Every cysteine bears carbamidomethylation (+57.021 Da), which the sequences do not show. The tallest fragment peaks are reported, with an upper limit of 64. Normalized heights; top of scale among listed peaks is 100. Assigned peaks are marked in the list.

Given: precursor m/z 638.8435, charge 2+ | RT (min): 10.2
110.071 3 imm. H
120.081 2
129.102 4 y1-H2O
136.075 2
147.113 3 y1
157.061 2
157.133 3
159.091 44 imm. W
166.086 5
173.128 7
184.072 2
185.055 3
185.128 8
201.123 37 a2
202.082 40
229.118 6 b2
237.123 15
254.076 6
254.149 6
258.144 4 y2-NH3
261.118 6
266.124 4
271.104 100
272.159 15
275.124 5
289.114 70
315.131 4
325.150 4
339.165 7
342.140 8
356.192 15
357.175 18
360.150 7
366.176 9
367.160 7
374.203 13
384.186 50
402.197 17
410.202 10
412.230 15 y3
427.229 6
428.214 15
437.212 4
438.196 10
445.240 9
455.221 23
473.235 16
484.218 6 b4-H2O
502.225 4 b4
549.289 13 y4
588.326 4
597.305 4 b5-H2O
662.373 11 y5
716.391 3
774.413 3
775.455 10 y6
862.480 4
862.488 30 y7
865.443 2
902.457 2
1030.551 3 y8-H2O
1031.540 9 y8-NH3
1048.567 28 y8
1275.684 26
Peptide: DLWSLLHHQK (0.99)
Mods: none
Chemical formula: C59H89N17O15
Matched intensity: 28%
Backbone bonds with an ion: 7 of 9

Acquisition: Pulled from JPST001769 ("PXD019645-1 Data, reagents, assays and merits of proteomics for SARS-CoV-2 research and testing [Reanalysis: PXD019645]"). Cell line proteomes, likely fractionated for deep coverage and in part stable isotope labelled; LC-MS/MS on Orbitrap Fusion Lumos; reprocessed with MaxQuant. The sample was digested using trypsin. What were the spectra measured on? Orbitrap Fusion Lumos.